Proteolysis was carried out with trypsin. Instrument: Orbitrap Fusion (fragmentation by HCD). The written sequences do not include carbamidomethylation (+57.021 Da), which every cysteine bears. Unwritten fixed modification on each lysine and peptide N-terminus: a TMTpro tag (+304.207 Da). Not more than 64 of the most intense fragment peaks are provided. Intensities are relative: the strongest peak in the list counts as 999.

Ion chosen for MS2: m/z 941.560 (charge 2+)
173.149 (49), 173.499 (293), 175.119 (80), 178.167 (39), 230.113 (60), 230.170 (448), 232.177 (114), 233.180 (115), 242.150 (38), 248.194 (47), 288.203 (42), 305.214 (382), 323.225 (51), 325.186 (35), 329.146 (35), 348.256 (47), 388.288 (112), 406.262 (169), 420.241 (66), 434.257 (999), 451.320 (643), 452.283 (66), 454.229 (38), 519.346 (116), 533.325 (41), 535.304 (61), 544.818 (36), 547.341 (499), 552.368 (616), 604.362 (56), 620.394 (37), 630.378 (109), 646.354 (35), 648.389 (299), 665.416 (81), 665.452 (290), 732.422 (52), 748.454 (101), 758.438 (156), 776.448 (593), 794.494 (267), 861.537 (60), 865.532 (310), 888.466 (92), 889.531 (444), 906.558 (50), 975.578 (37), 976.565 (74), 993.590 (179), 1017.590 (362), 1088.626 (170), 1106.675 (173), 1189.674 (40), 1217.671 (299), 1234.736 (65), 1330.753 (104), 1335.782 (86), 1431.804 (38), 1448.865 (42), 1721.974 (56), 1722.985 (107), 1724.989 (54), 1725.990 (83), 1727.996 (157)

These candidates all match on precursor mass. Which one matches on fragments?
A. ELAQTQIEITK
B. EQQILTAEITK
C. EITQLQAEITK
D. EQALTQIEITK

C (EITQLQAEITK).

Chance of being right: 99%
Marked peaks: {"230.113": "internal-TQ", "242.150": "internal-QL", "305.214": "tag ion", "329.146": "internal-QAE", "406.262": "a1", "434.257": "b1", "451.320": "y1", "519.346": "a2", "547.341": "b2", "552.368": "y2", "620.394": "a3", "630.378": "b3-H2O", "648.389": "b3", "665.452": "y3", "748.454": "a4", "758.438": "b4-H2O", "776.448": "b4", "794.494": "y4", "861.537": "a5", "865.532": "y5", "889.531": "b5", "975.578": "y6-H2O", "976.565": "y6-NH3", "993.590": "y6", "1017.590": "b6", "1088.626": "b7", "1106.675": "y7", "1189.674": "a8", "1217.671": "b8", "1234.736": "y8", "1330.753": "b9", "1335.782": "y9", "1431.804": "b10", "1448.865": "y10"}